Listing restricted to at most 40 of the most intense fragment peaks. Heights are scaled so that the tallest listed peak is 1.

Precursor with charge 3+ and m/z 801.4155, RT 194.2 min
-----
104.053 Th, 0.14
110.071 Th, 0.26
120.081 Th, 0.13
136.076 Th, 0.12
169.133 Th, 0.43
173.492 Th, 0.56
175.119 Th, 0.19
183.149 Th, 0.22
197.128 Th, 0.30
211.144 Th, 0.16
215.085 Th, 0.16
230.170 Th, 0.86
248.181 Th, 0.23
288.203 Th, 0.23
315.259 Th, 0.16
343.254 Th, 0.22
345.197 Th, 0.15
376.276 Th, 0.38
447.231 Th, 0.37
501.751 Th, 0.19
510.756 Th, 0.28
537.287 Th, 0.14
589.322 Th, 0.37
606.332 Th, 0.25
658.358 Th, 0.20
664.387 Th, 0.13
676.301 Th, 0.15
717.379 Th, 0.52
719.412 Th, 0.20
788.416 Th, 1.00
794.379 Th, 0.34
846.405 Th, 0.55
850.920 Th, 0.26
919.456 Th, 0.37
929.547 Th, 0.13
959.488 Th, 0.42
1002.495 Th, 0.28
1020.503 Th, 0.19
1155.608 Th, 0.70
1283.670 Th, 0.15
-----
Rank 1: [+229.1629]-IMDQAMTVGAPVIGLNDSGGAR 99%
Chemical formula: C98[13C]4H173N28[15N]O33S2
Calculated mass: 2401.2297 Da
Mass error: -2.1 ppm
Matched intensity: 61%
Order taken from the database: M2-D3, G9-A10, P11-V12, G14-L15, N16-D17, S18-A21
Ions assigned:
ion	m/z
y1+	175.119
y5+	447.231
y7+	676.301
y9+	846.405
y10+	959.488
y12+	1155.608
y14+	1283.670
b1+	343.254
b3+	589.322
b4+	717.379
b5+	788.416
b6+	919.456
b7+	1020.503
b7-H2O+	1002.495
a1+	315.259
internal PV-CO	169.133
internal PV	197.128
M immonium	104.053
intact tag	230.170

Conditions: Sample source (organism): Sus scrofa domesticus. Protease used: trypsin. For these measurements the instrument was Orbitrap Fusion and fragmentation was done by HCD.